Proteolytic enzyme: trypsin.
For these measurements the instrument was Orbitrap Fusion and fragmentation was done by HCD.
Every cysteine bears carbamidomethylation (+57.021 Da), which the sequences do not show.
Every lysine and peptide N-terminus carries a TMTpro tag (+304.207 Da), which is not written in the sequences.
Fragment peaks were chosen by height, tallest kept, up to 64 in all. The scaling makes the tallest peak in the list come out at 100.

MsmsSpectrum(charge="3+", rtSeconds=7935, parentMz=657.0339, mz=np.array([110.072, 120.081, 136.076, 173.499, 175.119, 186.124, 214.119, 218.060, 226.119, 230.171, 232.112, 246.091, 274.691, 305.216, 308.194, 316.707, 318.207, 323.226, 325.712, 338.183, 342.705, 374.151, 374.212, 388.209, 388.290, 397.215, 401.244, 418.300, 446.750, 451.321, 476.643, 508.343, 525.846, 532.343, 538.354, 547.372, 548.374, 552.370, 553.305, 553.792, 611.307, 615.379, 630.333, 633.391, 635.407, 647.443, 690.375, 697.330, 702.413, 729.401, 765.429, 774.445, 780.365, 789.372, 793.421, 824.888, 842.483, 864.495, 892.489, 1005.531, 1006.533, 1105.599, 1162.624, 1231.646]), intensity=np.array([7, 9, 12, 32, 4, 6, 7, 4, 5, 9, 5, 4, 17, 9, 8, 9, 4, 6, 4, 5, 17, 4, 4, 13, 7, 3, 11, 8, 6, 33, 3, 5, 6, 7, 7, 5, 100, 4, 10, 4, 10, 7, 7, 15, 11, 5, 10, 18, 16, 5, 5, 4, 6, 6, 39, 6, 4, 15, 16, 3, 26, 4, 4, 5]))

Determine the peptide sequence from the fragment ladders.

A neutral mass of 1968.080 Da follows from the precursor at m/z 657.0339 with charge 3+.

y ions read from the C-terminal end; the starting point is water plus a proton (19.018):
y1 451.321: +432.303 = K(+304.21)
y2 548.374: +97.053 = P
y3 647.443: +99.069 = V
y5 864.495: +217.052 = perhaps C(+57.02) + G (order unknown)
Subtract the last y ion from the whole peptide (MH+): 1104.59 = residues left unassigned

b ladder, starting at 1.007 for a proton, read from the N-terminus:
b1 418.300: +417.293 = L/I with the terminal +304.21
b? 532.343: +114.043 = maybe N, or G + G
b? 633.391: +101.048 = T
b? 793.421: +160.030 = C(+57.02)
b? 892.489: +99.068 = V
b? 1006.533: +114.044 = N
b? 1105.599: +99.066 = V
b? 1162.624: +57.025 = G

Joining the ladders at b 1162.624 and y 647.443: 160.03 = C(+57.02)

From these steps alone: L{114.043}TCVNVGCVPK. I and L are not distinguished.

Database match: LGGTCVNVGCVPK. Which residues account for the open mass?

114.043 Da is GG, whose residues add up to 114.043.
Whole peptide: calculated 1968.078 Da, measured 1968.080.

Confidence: 99%
Ion assignments:
m/z 186.12: internal VN-CO
m/z 214.12: internal VN
m/z 218.06: internal GC
m/z 274.69: y2++
m/z 305.22: cleaved tag
m/z 374.15: internal CVN
m/z 418.30: b1+
m/z 451.32: y1+
m/z 532.34: b3+
m/z 548.37: y2+
m/z 615.38: b4-H2O+
m/z 633.39: b4+
m/z 647.44: y3+
m/z 765.43: a5+
m/z 793.42: b5+
m/z 864.50: y5+
m/z 892.49: b6+
m/z 1006.53: b7+
m/z 1105.60: b8+
m/z 1162.62: b9+